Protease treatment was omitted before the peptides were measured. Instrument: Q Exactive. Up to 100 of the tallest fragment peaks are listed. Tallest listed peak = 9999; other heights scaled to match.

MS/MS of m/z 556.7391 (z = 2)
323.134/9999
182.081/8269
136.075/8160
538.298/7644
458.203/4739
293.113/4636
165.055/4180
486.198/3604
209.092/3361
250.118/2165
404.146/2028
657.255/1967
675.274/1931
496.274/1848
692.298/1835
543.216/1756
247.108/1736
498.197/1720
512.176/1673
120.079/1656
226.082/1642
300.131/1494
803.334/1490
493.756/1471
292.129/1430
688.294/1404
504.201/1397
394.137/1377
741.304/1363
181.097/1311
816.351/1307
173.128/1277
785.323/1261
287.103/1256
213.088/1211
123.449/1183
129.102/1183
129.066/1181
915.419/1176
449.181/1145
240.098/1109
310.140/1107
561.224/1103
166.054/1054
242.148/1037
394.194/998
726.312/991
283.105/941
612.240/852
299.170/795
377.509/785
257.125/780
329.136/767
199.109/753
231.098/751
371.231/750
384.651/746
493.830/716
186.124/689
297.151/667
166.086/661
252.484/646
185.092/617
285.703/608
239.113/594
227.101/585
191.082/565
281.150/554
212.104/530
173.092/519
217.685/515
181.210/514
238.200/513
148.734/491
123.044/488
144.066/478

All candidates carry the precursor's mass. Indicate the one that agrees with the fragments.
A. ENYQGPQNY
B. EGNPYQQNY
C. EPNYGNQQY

C, sequence EPNYGNQQY. b and y ions matched to peaks: 1 for A, 2 for B and 7 for C.

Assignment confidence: confident, 99%
Interpreted peaks:
b3-H2O	323.134
y1	182.081
Imm-Y	136.075
y2-NH3	293.113
b4-H2O	486.198
b2-H2O	209.092
b6-H2O	657.255
b6	675.274
b5-H2O	543.216
int. GNQ	300.131
b7	803.334
y2-H2O	292.129
b4	504.201
b7-H2O	785.323
y2	310.140
b5	561.224
int. QQ	257.125
a2	199.109
b2	227.101
int. PN	212.104